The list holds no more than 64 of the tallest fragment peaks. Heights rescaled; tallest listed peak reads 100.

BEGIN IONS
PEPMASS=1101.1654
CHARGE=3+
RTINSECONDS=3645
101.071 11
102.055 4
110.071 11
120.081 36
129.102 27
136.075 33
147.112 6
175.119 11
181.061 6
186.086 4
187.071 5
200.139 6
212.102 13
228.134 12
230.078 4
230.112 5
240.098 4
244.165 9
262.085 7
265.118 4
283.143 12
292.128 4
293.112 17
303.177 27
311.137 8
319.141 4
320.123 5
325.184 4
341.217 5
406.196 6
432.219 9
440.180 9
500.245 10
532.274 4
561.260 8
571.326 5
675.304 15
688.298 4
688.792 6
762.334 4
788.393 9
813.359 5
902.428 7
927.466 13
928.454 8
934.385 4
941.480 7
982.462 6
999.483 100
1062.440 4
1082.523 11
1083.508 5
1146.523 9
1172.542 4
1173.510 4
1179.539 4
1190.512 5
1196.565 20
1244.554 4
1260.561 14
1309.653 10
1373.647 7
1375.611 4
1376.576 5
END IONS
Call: ADNN[Deamidated]FNKEQQN[Deamidated]AFYEILNM[Oxidation]PNLNEEQR - 0.30 or ADN[Deamidated]NFNKEQQN[Deamidated]AFYEILNM[Oxidation]PNLNEEQR - 0.25 or ADNNFN[Deamidated]KEQQN[Deamidated]AFYEILNM[Oxidation]PNLNEEQR - 0.20 or ADNN[Deamidated]FNKEQQNAFYEILNM[Oxidation]PNLNEEQR selected as M+1 - 0.15
Species: Staphylococcus aureus
Observed mass: 3300.474 Da
Assignments, taking the likeliest candidate: 999.483 [y8], 120.081 [F immonium], 136.075 [Y immonium], 303.177 [y2], 1196.565 [y10-CH4SO], 293.112 [internal YE], 675.304 [y5], 1260.561 [y10], 212.102 [internal PN], 228.134 [internal LN], 283.143 [internal FY-CO], 101.071 [Q immonium], 175.119 [y1], 1082.523 [y9-CH4SO], 500.245 [y8^2], 1309.653 [y11-CH4SO], 1146.523 [y9], 788.393 [y6], 440.180 [internal FYE], 432.219 [y3], 311.137 [internal FY], 561.260 [y4], 1373.647 [y11], 262.085 [internal NM[Oxidation]], 902.428 [y7], 982.462 [y8-NH3], 200.139 [internal LN-CO], 688.792 [b12^2], 406.196 [internal YEI], 1190.512 [b10], 1376.576 [b12], 341.217 [internal ILN], 187.071 [b2], 934.385 [b8], 1062.440 [b9], 230.078 [internal DN], 102.055 [E immonium], 265.118 [internal YE-CO], 325.184 [internal PNL]

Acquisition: The sample derives from Homo sapiens. Experimental condition: material: cells; health: clear cell renal cell carcinoma; treatment: rabbit IgG control pull-down. Cleaved with trypsin. Mass spectrometer Q Exactive, fragmentation HCD.